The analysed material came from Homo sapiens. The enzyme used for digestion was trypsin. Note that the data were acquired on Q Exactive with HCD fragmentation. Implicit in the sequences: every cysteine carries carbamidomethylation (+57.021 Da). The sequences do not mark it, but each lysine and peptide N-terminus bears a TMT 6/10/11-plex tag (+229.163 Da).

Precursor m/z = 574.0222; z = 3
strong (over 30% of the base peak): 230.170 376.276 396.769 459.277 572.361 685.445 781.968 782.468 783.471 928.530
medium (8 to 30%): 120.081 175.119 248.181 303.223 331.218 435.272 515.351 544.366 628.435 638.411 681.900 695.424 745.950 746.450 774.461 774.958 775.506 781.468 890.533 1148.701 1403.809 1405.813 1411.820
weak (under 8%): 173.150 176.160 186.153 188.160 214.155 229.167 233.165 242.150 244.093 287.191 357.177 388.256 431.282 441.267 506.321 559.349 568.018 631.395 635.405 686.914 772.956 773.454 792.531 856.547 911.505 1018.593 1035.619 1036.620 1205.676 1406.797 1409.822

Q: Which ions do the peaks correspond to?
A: imm. F = 120.081, internal-QI-CO = 214.155, cleaved tag = 230.170, internal-QI = 242.150, internal-QD = 244.093, a1 = 303.223, b1 = 331.218, internal-IQD = 357.177, y1 = 376.276, y4-NH3++ = 388.256, y4++ = 396.769, a2 = 431.282, b2-H2O = 441.267, b2 = 459.277, y2-NH3 = 515.351, a3 = 544.366, prec-H2O+++ = 568.018, b3 = 572.361, y3-NH3 = 628.435, y8++ = 631.395, b4 = 685.445, y9-NH3++ = 686.914, y9++ = 695.424, y4-NH3 = 775.506, y4 = 792.531, y5-NH3 = 890.533, b6-NH3 = 911.505, b6 = 928.530, y6-NH3 = 1018.593, y6 = 1035.619, y6 M+1 = 1036.620, y7 = 1148.701

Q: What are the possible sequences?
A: TQIIQDFLRK
Confidence in the match: confident, 99%

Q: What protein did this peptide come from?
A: DNA ligase 3 (LIG3, P49916), residues 283 to 292.

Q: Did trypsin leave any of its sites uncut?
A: The number of missed sites is 1: after R9.

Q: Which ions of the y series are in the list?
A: y1, y4, y6, y7, y8 and y9.

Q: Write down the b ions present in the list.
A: b1, b2, b3, b4 and b6.